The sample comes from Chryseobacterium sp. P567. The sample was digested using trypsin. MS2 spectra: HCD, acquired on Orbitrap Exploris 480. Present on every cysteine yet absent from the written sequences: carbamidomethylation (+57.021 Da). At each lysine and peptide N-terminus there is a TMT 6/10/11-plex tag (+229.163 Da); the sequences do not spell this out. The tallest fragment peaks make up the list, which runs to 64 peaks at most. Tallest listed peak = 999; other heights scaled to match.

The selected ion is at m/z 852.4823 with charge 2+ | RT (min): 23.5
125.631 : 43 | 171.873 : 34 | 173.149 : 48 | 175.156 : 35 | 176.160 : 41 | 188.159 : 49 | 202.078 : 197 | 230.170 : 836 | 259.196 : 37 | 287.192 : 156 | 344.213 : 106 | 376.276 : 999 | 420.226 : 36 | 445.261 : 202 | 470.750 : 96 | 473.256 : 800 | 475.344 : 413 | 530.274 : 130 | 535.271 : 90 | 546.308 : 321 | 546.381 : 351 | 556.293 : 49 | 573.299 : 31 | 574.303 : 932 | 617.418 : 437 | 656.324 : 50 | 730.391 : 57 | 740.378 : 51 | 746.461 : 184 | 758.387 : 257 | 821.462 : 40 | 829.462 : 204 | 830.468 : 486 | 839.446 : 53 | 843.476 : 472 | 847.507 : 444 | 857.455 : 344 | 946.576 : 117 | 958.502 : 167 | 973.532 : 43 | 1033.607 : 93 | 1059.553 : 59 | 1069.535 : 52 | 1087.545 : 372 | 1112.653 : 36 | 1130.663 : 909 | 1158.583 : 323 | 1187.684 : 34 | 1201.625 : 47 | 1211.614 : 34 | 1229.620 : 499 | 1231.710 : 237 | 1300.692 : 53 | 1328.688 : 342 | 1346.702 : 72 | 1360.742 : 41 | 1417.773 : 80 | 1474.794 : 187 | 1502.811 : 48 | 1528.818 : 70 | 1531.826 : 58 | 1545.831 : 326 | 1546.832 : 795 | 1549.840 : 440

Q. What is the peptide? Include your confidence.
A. GGETPSVTEAAVK, probability 99%

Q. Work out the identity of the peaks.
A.
y1: 376.276
y2: 475.344
y3: 546.381
y4: 617.418
y5: 746.461
y6: 847.507
y7: 946.576
y8: 1033.607
y9: 1130.663
y10: 1231.710
y11: 1360.742
y12: 1417.773
b1: 287.192
b2: 344.213
b3: 473.256
b4: 574.303
b6: 758.387
b7: 857.455
b8: 958.502
b9: 1087.545
b10: 1158.583
b11: 1229.620
b12: 1328.688
y9-18: 1112.653
b4-18: 556.293
b6-18: 740.378
b7-18: 839.446
b9-18: 1069.535
b11-18: 1211.614
a1: 259.196
a3: 445.261
a4: 546.308
a6: 730.391
a7: 829.462
a9: 1059.553
a11: 1201.625
a12: 1300.692
parent-18^2: 843.476
cleaved tag: 230.170

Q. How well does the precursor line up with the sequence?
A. m/z calculated: 852.4826. Resulting error: -0.4 ppm.